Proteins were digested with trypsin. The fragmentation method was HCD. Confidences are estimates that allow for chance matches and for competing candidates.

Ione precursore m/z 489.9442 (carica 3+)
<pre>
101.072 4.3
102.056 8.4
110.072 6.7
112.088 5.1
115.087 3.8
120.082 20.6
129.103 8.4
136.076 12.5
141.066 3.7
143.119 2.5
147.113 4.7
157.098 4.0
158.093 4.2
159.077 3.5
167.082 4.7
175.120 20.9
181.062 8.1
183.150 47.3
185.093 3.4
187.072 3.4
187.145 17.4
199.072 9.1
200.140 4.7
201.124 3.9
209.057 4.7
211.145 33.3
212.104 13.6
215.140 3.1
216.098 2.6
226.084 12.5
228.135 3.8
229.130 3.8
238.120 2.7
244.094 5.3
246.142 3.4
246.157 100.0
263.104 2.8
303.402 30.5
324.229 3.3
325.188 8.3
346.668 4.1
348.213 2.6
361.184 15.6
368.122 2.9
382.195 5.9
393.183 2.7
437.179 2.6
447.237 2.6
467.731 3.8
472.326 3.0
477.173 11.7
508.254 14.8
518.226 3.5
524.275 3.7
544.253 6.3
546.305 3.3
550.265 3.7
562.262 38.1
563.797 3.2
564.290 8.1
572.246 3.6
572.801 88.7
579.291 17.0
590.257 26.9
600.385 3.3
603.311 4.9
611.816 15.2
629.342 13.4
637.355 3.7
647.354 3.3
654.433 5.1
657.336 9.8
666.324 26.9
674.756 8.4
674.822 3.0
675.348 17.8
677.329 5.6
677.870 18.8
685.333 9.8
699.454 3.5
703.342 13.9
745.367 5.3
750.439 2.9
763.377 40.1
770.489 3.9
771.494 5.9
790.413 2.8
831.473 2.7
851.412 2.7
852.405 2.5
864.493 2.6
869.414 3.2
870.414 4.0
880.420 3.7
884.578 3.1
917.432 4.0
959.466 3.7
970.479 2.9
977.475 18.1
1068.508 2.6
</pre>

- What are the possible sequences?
  LPIPLLENSC(cam)RR [firm, 99%]

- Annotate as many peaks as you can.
  572.801 y9²⁺, 183.150 a2, 211.145 b2, 175.120 y1, 677.870 y11²⁺, 629.342 y10²⁺, 102.056 imm. E, 564.290 y9-NH3²⁺, 112.088 imm. R-NH3, 158.093 y1-NH3, 346.668 y5²⁺, 917.432 y7-NH3, 467.731 y7²⁺, 524.275 y8²⁺, 324.229 b3, 647.354 b11²⁺, 563.797 y9-H2O²⁺